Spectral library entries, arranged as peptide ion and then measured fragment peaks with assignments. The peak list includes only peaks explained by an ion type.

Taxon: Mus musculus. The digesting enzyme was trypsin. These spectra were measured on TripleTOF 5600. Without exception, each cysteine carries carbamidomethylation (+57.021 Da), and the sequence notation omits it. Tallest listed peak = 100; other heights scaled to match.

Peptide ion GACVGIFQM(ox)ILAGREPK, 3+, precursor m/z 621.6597
101.0727	40	a2
120.0809	100	Imm-F
129.0655	24	b2
129.1017	24	y1-H2O
133.0427	100	Imm-C(cam)
244.1657	39	y2
285.1660	35	internal-AGR
289.0949	36	b3
317.1252	36	internal-CVG
586.3342	48	y5
657.3765	64	y6
770.4581	48	y7
883.5326	48	y8
966.5720	48	y9-CH4SO
1030.5645	36	y9
Est. probability: 99%

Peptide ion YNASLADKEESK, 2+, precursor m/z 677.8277
129.1038	20	y1-H2O
136.0759	100	Imm-Y
216.1331	13	y2-H2O
234.1460	19	y2
250.1223	21	a2
261.0858	45	b2-NH3
278.1118	83	b2
345.1767	27	y3-H2O
349.1465	24	b3
363.1882	21	y3
474.2172	21	y4-H2O
539.2784	17	y10²⁺
620.3130	27	b6
717.3521	15	y6-H2O
735.3414	30	b7
806.3909	30	y7
919.4689	23	y8
989.4940	18	y9-NH3
1006.5110	37	y9
1077.5431	30	y10
1121.5186	19	b10
1191.6012	21	y11
Est. probability: 99%